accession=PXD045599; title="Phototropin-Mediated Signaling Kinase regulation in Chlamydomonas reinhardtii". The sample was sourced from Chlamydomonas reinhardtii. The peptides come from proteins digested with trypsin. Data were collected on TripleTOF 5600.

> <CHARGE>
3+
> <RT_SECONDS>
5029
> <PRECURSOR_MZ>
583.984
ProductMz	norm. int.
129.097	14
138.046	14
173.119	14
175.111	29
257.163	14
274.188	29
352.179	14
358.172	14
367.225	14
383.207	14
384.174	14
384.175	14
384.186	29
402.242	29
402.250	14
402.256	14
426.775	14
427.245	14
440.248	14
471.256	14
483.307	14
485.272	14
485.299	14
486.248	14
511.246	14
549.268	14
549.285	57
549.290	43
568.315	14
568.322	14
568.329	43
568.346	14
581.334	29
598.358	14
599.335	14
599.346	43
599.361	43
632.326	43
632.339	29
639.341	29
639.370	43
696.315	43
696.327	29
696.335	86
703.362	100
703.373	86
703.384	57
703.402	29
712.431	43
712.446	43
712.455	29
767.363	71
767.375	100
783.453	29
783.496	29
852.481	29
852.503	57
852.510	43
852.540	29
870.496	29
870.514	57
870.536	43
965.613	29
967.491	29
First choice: KLEDLLASIAM(ox)M(ox)QVR
Estimated confidence: 99%
Formula: C74H132N20O24S2; Bonds covered: 10 of 14; Protein: Transaldolase (CHLRE_01g032650v5, A0A2K3E6V1); Location: 382-396; Organism: Chlamydomonas reinhardtii; Residues the ladder does not order: K1-D4, V14-R15
Fragment assignments:
y2-NH3 257.163
y2 274.188
y6²⁺ 384.175
y3 402.250
b8-NH3²⁺ 427.245
b4 486.248
y9-NH3²⁺ 511.246
y4 549.285
b5-H2O 581.334
b5 599.335
y5 696.315
y6-CH4SO 703.362
b6 712.431
y6 767.363
b7 783.453
b8-H2O 852.481
b8 870.496